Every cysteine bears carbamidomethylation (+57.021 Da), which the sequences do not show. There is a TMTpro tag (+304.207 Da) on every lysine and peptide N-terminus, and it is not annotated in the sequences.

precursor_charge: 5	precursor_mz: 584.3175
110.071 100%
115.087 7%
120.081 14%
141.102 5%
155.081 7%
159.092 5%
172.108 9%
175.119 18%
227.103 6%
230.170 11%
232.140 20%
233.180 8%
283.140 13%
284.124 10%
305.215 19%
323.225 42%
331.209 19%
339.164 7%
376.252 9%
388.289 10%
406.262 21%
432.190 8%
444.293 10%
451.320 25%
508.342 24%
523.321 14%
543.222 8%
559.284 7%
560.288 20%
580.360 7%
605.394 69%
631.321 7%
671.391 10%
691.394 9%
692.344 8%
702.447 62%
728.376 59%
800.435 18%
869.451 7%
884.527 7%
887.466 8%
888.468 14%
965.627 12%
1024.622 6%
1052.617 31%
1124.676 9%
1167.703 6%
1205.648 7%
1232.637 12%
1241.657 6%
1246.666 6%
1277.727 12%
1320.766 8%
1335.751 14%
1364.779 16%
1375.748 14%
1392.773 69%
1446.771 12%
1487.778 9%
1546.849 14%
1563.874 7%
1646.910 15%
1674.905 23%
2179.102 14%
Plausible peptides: {"TPPQRPAPQ(deam)GGPGQPQGMQPPGK": "55%", "TPPQRPAPQGGPGQ(deam)PQGMQPPGK": "20%", "TPPQRPAPQGGPGQPQ(deam)GMQPPGK": "5%", "another sequence or form": "20%"}
Assigned peaks under the best match: {"y1": 451.32, "y2": 508.34, "y3": 605.39, "y4": 702.45, "b1": 406.26, "b5": 884.53, "b7": 1052.62, "a7": 1024.62, "internal-PGQ": 283.14, "internal-PQ(deam)G": 284.12, "tag ion": 305.22}

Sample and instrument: Sample: Rattus norvegicus. Experimental condition: material: hippocampus; time: aged (70 weeks old at start); tmt mix: ethanol gavage and water gavage rats; fraction: 2. The proteins underwent trypsin digestion. Which instrument? Q Exactive HF.